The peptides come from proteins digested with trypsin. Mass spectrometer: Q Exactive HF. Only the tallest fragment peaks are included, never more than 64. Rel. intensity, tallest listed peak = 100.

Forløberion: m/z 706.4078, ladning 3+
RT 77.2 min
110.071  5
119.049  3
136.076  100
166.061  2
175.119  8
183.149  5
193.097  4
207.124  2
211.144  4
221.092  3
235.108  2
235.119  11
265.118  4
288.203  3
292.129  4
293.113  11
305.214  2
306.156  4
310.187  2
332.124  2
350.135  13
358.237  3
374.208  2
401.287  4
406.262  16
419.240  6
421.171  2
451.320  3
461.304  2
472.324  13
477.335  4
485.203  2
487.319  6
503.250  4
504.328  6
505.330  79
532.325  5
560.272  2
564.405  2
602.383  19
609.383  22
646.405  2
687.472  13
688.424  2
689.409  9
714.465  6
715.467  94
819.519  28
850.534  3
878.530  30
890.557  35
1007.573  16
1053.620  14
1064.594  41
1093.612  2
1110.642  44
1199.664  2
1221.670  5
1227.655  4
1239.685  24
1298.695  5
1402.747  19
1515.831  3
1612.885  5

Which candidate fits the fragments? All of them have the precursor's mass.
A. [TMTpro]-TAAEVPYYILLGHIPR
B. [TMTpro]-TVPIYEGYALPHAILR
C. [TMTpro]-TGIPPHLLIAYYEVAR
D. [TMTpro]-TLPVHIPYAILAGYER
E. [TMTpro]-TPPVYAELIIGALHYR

B, that is, [TMTpro]-TVPIYEGYALPHAILR. For the b and y ions, the match counts are 2 for A, 22 for B, 2 for C, 4 for D and 2 for E.

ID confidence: firm, 99%
Fragment assignments:
110.071	imm(H)
136.076	imm(Y)
175.119	y_1
183.149	internal PI-CO
193.097	internal GY-CO
207.124	internal PH-CO
211.144	internal PI
221.092	internal GY
235.108	internal YA
235.119	internal PH
265.118	internal YE-CO
288.203	y_2
292.129	internal GYA
293.113	internal YE
305.214	whole tag
306.156	internal PHA
332.124	internal YEG-H2O
350.135	internal YEG
374.208	internal PIY
401.287	y_3
406.262	b_1
419.240	internal ALPH
421.171	internal EGYA
472.324	y_4
477.335	a_2
487.319	b_2-H2O
503.250	internal PIYE
505.330	b_2
532.325	internal PHAIL
560.272	internal PIYEG
602.383	b_3
609.383	y_5
687.472	a_4
689.409	y_6-NH3
715.467	b_4
819.519	y_7
850.534	a_5
878.530	b_5
890.557	y_8
1007.573	b_6
1053.620	y_9
1064.594	b_7
1093.612	y_10-NH3
1110.642	y_10
1199.664	a_8
1221.670	y_11-H2O
1227.655	b_8
1239.685	y_11
1298.695	b_9
1402.747	y_12
1515.831	y_13
1612.885	y_14